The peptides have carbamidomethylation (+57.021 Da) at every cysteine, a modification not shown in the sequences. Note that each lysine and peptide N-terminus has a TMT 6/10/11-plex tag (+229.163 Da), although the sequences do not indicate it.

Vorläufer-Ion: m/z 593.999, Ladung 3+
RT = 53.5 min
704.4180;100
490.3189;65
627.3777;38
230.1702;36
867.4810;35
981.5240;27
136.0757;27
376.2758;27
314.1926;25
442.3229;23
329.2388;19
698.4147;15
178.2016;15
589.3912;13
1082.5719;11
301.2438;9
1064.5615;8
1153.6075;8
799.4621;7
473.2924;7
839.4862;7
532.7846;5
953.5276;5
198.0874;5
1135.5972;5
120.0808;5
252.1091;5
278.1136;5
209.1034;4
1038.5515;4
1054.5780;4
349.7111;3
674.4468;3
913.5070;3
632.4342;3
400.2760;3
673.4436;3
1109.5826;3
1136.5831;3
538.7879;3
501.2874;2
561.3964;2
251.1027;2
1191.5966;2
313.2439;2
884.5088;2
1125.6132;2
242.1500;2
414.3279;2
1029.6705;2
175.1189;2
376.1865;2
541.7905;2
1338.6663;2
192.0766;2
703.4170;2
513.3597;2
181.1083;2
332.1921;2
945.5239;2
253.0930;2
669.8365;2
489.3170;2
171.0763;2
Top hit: VIFDYNTAHNK
Reliability: 99%
Modified residues: only the fixed ones
Formula: C76[13C]8H128N18[15N]2O22
Protein match: E3 ubiquitin/ISG15 ligase TRIM25 (Trim25, Q61510)
Residues: 464-474
Protein's organism: Mus musculus
Precursor neutral mass: 1778.975 Da
Stretches of unproven order: none
Interpreted peaks: y1 (376.28), y2 (490.32), y3 (627.38), y3^2+ (314.19), y4 (698.41), y4^2+ (349.71), y5 (799.46), y6 (913.51), y7^2+ (538.79), y8 (1191.60), y9 (1338.67), y9^2+ (669.84), b1 (329.24), b2 (442.32), b3 (589.39), b4 (704.42), b5 (867.48), b6 (981.52), b7 (1082.57), b8 (1153.61), y2-17 (473.29), b7-18 (1064.56), b8-18 (1135.60), b8-17 (1136.58), a1 (301.24), a2 (414.33), a3 (561.40), a5 (839.49), a6 (953.53), a7 (1054.58), a8 (1125.61), int. AH-28 (181.11), int. AH (209.10), int. HN (252.11), int. YN (278.11), int. IFD (376.19), imm. F (120.08), imm. Y (136.08), intact tag (230.17)

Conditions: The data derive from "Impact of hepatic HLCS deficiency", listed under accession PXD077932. The sample comes from Mus musculus. Sample details: run type: fraction series; material: liver; genotype: Hlcs floxed; time: 24 h fasted; tmt mix: eGFP-injected control and iCre-injected Hlcs liver knockout; fraction: 11. The peptides come from proteins digested with trypsin. Instrument = Orbitrap Fusion Lumos; fragmentation = HCD.